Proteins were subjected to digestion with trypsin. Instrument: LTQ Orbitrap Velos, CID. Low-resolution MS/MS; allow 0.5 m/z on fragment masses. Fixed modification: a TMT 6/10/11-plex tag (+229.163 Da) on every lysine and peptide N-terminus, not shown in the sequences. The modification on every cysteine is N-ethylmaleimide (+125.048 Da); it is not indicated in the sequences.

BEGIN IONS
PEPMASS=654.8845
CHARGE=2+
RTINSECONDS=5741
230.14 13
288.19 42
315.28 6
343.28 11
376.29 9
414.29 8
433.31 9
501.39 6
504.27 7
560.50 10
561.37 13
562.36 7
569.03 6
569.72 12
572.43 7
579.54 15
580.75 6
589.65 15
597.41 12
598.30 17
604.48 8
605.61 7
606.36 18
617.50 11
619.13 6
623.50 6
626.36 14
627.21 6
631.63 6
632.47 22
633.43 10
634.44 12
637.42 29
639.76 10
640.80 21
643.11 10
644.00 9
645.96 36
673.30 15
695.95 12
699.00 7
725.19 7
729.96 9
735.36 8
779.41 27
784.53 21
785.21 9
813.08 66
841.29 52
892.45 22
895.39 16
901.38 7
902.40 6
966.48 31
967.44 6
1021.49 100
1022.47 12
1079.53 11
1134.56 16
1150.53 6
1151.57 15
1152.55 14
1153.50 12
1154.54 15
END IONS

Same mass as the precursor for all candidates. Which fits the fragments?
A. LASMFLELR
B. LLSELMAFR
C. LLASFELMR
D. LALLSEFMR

Option A: LASMFLELR. b and y ions matched in the spectrum: 11 for A, 5 for B, 3 for C and 6 for D.

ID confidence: near certain
Peak identities: 288.19 y2+, 315.28 a1+, 343.28 b1+, 414.29 b2+, 501.39 b3+, 645.96 prec-H2O++, 779.41 b5+, 892.45 b6+, 895.39 y7+, 966.48 y8+, 967.44 y8+ M+1, 1021.49 b7+, 1022.47 b7+ M+1, 1134.56 b8+